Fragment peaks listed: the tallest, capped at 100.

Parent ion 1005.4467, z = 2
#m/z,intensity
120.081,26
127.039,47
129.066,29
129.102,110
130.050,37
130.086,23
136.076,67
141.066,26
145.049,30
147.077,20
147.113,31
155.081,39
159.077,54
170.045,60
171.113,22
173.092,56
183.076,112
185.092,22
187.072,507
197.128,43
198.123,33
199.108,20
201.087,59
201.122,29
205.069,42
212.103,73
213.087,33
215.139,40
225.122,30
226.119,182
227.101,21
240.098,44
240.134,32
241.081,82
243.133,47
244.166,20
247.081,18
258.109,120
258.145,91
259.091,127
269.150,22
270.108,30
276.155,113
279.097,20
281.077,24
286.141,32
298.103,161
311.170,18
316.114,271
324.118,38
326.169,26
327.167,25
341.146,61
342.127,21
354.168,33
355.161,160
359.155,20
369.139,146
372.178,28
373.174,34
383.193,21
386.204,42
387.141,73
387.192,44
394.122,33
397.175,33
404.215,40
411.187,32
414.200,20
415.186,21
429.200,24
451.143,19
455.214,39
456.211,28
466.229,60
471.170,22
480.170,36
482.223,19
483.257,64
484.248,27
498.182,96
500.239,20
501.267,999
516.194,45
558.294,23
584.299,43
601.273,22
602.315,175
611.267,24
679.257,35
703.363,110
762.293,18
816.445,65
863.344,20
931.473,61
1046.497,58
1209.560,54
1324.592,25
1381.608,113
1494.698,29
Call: EAGEELGDYDDLTTPQEK (prob. 0.99)
PTMs: none; Error: +2.0 ppm; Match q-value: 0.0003
Ion assignments: 129.066 [AG internal], 129.102 [y1-H2O], 130.086 [y1-NH3], 136.076 [imm. Y], 147.113 [y1], 159.077 [GE-CO internal], 171.113 [LG internal], 173.092 [a2], 183.076 [b2-H2O], 187.072 [GE internal], 197.128 [LT-H2O internal], 198.123 [PQ-CO internal], 199.108 [TP internal], 201.087 [b2], 215.139 [LT internal], 225.122 [EL-H2O internal], 226.119 [PQ internal], 240.098 [b3-H2O], 241.081 [EE-H2O internal], 243.133 [EL internal], 258.109 [b3], 258.145 [y2-H2O], 259.091 [EE internal], 276.155 [y2], 279.097 [DY internal], 286.141 [LGD internal], 298.103 [GEE-H2O internal], 316.114 [GEE internal], 327.167 [TPQ internal], 354.168 [EEL-H2O internal], 355.161 [PQE internal], 369.139 [b4-H2O], 372.178 [EEL internal], 386.204 [y3-H2O], 394.122 [DYD internal], 404.215 [y3], 429.200 [GEEL internal], 451.143 [GDYD internal], 456.211 [TPQE internal], 483.257 [y4-H2O], 498.182 [b5-H2O], 501.267 [y4], 516.194 [b5], 584.299 [y5-H2O], 602.315 [y5], 611.267 [b6-H2O], 703.363 [y6], 816.445 [y7], 931.473 [y8], 1046.497 [y9], 1209.560 [y10], 1324.592 [y11], 1381.608 [y12], 1494.698 [y13]

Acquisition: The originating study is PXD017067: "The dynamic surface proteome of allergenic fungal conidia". Experimental condition: organism: Alternaria alternata; material: resting conidia. Protease for the digest: trypsin. Measurements were performed with Q Exactive as the instrument.